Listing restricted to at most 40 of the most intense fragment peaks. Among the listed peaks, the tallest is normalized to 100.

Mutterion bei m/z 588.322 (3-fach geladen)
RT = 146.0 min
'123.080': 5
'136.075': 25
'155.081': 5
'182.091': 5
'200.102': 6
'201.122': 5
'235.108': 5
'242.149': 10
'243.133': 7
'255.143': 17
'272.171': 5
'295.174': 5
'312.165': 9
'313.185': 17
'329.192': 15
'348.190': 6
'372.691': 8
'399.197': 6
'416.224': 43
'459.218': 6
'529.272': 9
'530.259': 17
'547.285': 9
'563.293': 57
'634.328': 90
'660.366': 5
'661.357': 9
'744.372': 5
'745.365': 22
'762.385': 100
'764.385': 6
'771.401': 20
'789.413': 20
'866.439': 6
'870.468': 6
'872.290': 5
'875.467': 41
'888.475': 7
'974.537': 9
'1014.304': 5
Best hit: QAIYALEVLQAFSGPR, 99%
Modifications: none | Chemical formula: C81H127N21O23 | Monoisotopic mass: 1761.9414 Da | Intensity explained: 94% | Backbone bonds with an ion: 12 of 15 | Neutral mass: 1761.944 Da | Order taken from the database: Q1-A2, Y4-A5, P15-R16
Matched peaks:
mz,ion
272.171,y2
329.192,y3
416.224,y4
563.293,y5
634.328,y6
762.385,y7
875.467,y8
974.537,y9
200.102,b2
313.185,b3
547.285,b5
660.366,b6
789.413,b7
888.475,b8
255.143,y2-NH3
312.165,y3-NH3
399.197,y4-NH3
744.372,y7-H2O
745.365,y7-NH3
372.691,y7-H2O^2
182.091,b2-H2O
295.174,b3-H2O
459.218,b4-NH3
529.272,b5-H2O
530.259,b5-NH3
771.401,b7-H2O
870.468,b8-H2O
155.081,internal GP
235.108,internal YA
242.149,internal LQ
243.133,internal LE
348.190,internal AIY
136.075,Imm-Y

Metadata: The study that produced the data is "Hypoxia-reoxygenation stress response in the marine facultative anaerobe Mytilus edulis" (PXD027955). Taxonomy: Mytilus edulis. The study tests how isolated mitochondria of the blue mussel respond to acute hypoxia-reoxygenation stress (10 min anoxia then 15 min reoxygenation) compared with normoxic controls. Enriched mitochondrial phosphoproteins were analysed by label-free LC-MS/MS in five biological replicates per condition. Conditions of this sample: material: digestive gland mitochondria; extract: phosphoprotein enrichment; treatment: normoxic control. The enzyme used for digestion was trypsin. The experiment used Q Exactive as its mass spectrometer.